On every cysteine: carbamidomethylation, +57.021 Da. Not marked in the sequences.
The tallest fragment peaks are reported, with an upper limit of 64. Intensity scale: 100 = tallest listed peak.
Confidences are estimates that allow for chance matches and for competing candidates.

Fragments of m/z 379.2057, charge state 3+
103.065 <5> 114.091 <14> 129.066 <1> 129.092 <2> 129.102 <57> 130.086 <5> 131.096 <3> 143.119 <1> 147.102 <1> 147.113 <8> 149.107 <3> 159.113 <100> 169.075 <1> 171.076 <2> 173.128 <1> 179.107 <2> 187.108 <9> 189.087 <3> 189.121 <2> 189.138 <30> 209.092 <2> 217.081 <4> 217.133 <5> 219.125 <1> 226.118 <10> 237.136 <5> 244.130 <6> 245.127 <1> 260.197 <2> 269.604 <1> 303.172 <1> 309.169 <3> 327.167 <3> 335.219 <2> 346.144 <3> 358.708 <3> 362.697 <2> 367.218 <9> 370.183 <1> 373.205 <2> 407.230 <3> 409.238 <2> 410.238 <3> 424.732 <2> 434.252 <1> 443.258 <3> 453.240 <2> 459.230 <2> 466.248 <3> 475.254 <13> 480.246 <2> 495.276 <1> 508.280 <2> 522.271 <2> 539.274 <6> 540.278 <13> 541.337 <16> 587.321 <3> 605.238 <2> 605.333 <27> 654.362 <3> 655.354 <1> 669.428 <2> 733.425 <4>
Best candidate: SVTDKPTM(+15.99)IK 99%
Modified residues: oxidation on M8 | Monoisotopic mass: 1134.5955 Da | Observed mass: 1134.595 Da
Identified fragments:
m/z 129.102: y1-18
m/z 130.086: y1-17
m/z 147.113: y1
m/z 159.113: a2
m/z 187.108: b2
m/z 189.087: internal TD-28
m/z 217.081: internal TD
m/z 244.130: internal DK
m/z 260.197: y2
m/z 303.172: y5(2+)
m/z 335.219: y6-64(2+)
m/z 346.144: internal PTM(+15.99)
m/z 358.708: y6-17(2+)
m/z 367.218: y6(2+)
m/z 373.205: precursor-18(3+)
m/z 407.230: y3
m/z 424.732: y7(2+)
m/z 443.258: y8-64(2+)
m/z 459.230: internal PTM(+15.99)I
m/z 466.248: y8-18(2+)
m/z 475.254: y8(2+)
m/z 508.280: y4
m/z 541.337: y5-64
m/z 587.321: y5-18
m/z 605.333: y5
m/z 669.428: y6-64
m/z 733.425: y6

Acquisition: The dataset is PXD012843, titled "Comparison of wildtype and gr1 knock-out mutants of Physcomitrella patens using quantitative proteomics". Material from Physcomitrium patens was analysed. Conditions of this sample: material: protonema; treatment: low light; mixed genotypes: wild type background (plastid roGFP2 sensor line) and gr1 knockout. Peptides were generated by digestion with trypsin. The instrument was Q Exactive, and the fragmentation method was HCD.